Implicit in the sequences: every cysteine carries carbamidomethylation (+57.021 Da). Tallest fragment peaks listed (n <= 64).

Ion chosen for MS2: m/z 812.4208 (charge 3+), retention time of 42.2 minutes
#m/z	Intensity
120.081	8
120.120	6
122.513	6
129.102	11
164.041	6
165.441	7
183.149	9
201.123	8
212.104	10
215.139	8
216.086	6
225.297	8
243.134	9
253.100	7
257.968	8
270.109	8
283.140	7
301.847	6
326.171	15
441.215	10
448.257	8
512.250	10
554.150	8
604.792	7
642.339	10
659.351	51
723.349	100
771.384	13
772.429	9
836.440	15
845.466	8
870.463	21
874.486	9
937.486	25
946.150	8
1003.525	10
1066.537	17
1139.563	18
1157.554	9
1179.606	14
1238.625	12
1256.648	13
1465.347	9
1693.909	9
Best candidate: AKDDVIEVEGTVLETLPNAM[+15.9949]FK - 99%
PTMs: oxidation on M20
Precursor error: +4.3 ppm
Explained intensity: 74%
Bonds covered: 12 of 21
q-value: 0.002
Precursor neutral mass: 2434.241 Da
Residues the ladder does not order: A1-D4, V5-I6, E9-T11, P17-N18, M20-K22
Peak labels: 723.349 is y6, 659.351 is y6-64, 937.486 is y8, 870.463 is b8, 1139.563 is b11-18, 1066.537 is y9, 836.440 is y7, 1179.606 is y10, 771.384 is b7, 1256.648 is b12, 1238.625 is b12-18, 129.102 is y1-18, 212.104 is int(PN), 642.339 is b6, 441.215 is y3, 1003.525 is y18(2+), 512.250 is y4, 772.429 is y7-64, 243.134 is int(IE), 1157.554 is b11, 201.123 is int(TV), 215.139 is int(TL), 120.081 is immonium F, 448.257 is y4-64, 283.140 is int(PNA)

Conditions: Enzyme used for proteolysis: trypsin. For these measurements the instrument was Q Exactive HF and fragmentation was done by HCD.